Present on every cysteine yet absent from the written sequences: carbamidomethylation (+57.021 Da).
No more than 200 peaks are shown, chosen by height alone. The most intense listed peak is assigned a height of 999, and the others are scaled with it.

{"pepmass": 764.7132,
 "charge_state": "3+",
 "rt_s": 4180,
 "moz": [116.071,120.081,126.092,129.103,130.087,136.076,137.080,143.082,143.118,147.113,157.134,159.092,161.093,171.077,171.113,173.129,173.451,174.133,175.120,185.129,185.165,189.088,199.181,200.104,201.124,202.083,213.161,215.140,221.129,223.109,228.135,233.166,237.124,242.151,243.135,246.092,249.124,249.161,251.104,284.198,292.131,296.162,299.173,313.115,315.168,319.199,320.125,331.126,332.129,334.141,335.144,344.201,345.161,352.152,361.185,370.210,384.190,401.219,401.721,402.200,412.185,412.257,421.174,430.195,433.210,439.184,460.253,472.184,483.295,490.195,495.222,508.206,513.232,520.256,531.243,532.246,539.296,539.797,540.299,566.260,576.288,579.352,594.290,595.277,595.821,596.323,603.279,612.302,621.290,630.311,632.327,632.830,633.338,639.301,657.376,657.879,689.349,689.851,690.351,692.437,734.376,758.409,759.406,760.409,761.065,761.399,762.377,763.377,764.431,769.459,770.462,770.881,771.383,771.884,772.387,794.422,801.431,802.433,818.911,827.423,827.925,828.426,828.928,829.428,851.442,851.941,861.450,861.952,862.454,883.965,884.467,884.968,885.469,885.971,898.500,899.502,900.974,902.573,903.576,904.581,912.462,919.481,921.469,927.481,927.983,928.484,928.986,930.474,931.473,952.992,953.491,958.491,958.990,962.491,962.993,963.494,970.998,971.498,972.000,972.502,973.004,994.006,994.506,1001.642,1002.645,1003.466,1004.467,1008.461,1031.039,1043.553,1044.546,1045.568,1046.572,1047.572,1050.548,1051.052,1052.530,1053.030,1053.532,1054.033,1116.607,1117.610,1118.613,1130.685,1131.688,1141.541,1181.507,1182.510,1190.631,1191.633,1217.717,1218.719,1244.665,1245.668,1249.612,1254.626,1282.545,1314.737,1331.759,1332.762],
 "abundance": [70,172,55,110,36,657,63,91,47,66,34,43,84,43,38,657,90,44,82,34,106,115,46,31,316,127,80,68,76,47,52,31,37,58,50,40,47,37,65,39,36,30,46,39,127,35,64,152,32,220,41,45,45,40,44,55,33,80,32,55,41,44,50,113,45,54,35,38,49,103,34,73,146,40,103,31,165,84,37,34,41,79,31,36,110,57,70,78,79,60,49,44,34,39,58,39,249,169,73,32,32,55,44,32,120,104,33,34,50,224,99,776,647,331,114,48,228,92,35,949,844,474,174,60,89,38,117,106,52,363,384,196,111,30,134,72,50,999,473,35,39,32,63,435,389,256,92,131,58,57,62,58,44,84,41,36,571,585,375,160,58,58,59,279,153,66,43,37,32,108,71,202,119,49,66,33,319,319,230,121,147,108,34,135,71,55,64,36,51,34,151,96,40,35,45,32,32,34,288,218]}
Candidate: STYSSIIYNADNSIRGEVFR
Chance of being right: 99%
Mods: none
Elemental formula: C100H154N28O34
Calculated monoisotopic mass: 2291.1182 Da
Mass error: -0.2 ppm
Explained intensity: 56%
Backbone bonds with an ion: 10 of 19
Neutral mass: 2291.118 Da
Residues the ladder does not order: S1-T2, A10-D11, N12-F19
Fragment matches:
- 120.081: imm. F
- 136.076: imm. Y
- 137.080: imm. Y iso1
- 161.093: a2
- 171.077: b2-H2O
- 173.129: int(SI-CO)
- 174.133: int(SI-CO) iso1
- 175.120: y1
- 189.088: b2
- 201.124: int(SI)
- 202.083: int(NS)
- 223.109: int(YS-CO)
- 251.104: int(YS)
- 315.168: int(NSI)
- 334.141: b3-H2O
- 335.144: b3-H2O iso1
- 352.152: b3
- 421.174: b4-H2O
- 430.195: int(DNSI)
- 433.210: int(GEVF)
- 439.184: b4
- 508.206: b5-H2O
- 539.296: y9^2
- 539.797: y9^2 iso1
- 540.299: y9^2 iso2
- 621.290: b6-H2O
- 632.327: y11^2
- 632.830: y11^2 iso1
- 639.301: b6
- 689.349: y12^2
- 689.851: y12^2 iso1
- 690.351: y12^2 iso2
- 734.376: b7-H2O
- 770.881: y13^2
- 771.383: y13^2 iso1
- 771.884: y13^2 iso2
- 772.387: y13^2 iso3
- 818.911: y14-NH3^2
- 827.423: y14^2
- 827.925: y14^2 iso1
- 828.426: y14^2 iso2
- 828.928: y14^2 iso3
- 883.965: y15^2
- 884.467: y15^2 iso1
- 884.968: y15^2 iso2
- 885.469: y15^2 iso3
- 927.481: y16^2
- 927.983: y16^2 iso1
- 928.484: y16^2 iso2
- 928.986: y16^2 iso3
- 962.491: y17-NH3^2
- 962.993: y17-NH3^2 iso1
- 963.494: y17-NH3^2 iso2
- 970.998: y17^2
- 971.498: y17^2 iso1
- 972.000: y17^2 iso2
- 972.502: y17^2 iso3
- 1052.530: y18^2
- 1053.030: y18^2 iso1
- 1053.532: y18^2 iso2
- 1054.033: y18^2 iso3

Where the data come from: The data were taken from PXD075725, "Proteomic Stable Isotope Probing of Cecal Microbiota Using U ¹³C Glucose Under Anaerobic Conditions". Recorded for this sample: organism: mouse cecal microbiota; treatment: 100% U-13C glucose labelling; medium: deoxygenated M9 medium with 0.3 g/L sodium thioglycolate; setting: anaerobic incubation. Protease used: trypsin. Instrument used: Orbitrap Fusion Lumos. Fragmentation used: HCD.